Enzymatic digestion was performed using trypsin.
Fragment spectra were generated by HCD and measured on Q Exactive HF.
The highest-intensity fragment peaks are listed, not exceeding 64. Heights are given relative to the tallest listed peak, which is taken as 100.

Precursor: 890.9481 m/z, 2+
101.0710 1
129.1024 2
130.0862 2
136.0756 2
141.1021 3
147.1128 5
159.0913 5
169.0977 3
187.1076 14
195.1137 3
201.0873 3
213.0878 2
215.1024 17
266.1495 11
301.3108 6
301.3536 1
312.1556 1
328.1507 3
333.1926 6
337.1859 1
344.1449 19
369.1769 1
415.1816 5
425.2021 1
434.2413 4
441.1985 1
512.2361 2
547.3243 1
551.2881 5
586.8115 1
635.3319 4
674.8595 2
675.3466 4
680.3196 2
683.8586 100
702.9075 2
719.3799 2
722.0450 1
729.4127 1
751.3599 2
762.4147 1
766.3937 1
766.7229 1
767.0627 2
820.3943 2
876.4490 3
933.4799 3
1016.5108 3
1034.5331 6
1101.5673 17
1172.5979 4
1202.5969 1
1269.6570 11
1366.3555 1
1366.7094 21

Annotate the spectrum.
147.1128  y1
333.1926  y2
434.2413  y3
547.3243  y4
762.4147  y6
876.4490  y7
1101.5673  y9
551.2881  y9++
1172.5979  y10
586.8115  y10++
1269.6570  y11
635.3319  y11++
1366.7094  y12
683.8586  y12++
719.3799  y13++
215.1024  b2
344.1449  b3
415.1816  b4
512.2361  b5
680.3196  b7
129.1024  y1-H2O
130.0862  y1-NH3
674.8595  y12-H2O++
675.3466  y12-NH3++
187.1076  a2
141.1021  int(AP-CO)
169.0977  int(AP)
195.1137  int(PP)
201.0873  int(EA)
266.1495  int(APP)
337.1859  int(APPA)
101.0710  imm. Q
159.0913  imm. W

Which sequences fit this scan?
DVEAPPAPQNSQLTWK [99%]

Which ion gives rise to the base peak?
The ion observed at m/z 683.8586 is y12++. It represents the last 12 residues (PPAPQNSQLTWK), charge 2+.

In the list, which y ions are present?
y1, y2, y3, y4, y6, y7, y9, y10, y11, y12 and y13.